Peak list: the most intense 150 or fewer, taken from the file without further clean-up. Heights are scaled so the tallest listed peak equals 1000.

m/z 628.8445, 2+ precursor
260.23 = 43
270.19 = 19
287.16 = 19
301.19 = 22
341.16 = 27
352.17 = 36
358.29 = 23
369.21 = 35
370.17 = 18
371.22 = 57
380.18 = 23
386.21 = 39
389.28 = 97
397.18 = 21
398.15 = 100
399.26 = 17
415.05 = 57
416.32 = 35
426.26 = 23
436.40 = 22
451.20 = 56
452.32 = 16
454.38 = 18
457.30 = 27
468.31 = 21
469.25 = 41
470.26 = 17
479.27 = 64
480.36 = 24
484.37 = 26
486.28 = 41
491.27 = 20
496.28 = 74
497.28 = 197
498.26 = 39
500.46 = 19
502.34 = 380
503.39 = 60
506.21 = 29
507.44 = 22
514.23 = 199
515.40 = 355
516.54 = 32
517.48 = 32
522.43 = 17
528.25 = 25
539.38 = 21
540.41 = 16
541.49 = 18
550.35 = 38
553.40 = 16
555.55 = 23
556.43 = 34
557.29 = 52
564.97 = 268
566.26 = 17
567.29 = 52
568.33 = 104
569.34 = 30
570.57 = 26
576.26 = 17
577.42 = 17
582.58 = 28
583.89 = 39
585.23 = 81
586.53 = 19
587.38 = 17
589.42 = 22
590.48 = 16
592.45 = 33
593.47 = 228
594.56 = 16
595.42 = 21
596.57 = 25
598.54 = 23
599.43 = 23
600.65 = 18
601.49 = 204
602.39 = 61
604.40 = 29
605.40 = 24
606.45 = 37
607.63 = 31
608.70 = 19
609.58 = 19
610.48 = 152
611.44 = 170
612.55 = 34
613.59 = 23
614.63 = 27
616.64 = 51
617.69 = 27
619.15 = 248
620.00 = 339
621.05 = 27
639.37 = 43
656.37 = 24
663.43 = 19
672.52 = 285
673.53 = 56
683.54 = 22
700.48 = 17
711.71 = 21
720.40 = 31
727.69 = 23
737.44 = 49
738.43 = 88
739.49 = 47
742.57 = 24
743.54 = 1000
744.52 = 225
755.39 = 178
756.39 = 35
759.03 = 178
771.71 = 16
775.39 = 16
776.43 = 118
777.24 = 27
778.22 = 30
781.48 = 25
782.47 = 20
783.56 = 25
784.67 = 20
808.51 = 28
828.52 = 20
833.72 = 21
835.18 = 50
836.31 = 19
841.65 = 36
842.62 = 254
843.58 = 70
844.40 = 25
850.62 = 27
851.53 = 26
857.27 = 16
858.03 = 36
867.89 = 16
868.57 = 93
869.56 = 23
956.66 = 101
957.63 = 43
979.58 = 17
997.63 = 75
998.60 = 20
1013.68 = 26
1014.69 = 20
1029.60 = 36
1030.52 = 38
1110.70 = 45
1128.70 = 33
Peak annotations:
m/z 260.23: y2 +LK
m/z 389.28: y3 +E
m/z 502.34: y4 +L
m/z 601.49: y5 +V
m/z 672.52: y6 +A
m/z 743.54: y7 +A
m/z 842.62: y8 +V
m/z 956.66: y9 +N
m/z 1013.68: y10 +G
m/z 1128.70: y11 +D
m/z 564.97: y11++
m/z 593.47: y12++ +G
m/z 301.19: b4
m/z 514.23: b6 +NV
m/z 585.23: b7 +A
m/z 656.37: b8 +A
m/z 755.39: b9 +V
m/z 868.57: b10 +L
m/z 997.63: b11 +E
m/z 484.37: y4-H2O
m/z 397.18: b5-H2O
m/z 398.15: b5-NH3
m/z 496.28: b6-H2O
m/z 497.28: b6-NH3
m/z 567.29: b7-H2O
m/z 568.33: b7-NH3
m/z 639.37: b8-NH3
m/z 737.44: b9-H2O
m/z 738.43: b9-NH3
m/z 620.00: prec-H2O++
m/z 399.26: b5-NH3 13C
m/z 498.26: b6-NH3 13C
m/z 503.39: y4 13C
m/z 569.34: b7-NH3 13C
m/z 602.39: y5 13C
m/z 673.53: y6 13C
m/z 739.49: b9-NH3 13C
m/z 744.52: y7 13C
m/z 756.39: b9 13C
m/z 843.58: y8 13C
m/z 869.56: b10 13C
m/z 957.63: y9 13C
m/z 998.60: b11 13C
m/z 1014.69: y10 13C
Ranking:
  AGDGNVAAVLELK, probability 99%
Modifications: none; Chemical formula: C54H93N15O19; Precursor mass error: -2.2 ppm; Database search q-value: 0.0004; Order not shown by the fragments: L12-K13

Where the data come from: The sample: run type: fraction series; organism: Methanosaeta and Candidatus Velamenicoccus archaeovorus (enrichment culture); material: cells; medium: methanogenic medium with limonene as carbon source; fraction: gel slice 10. Digest: trypsin. Mass spectrometer LTQ Orbitrap Velos, fragmentation CID. Fragment m/z values are accurate only to about 0.5.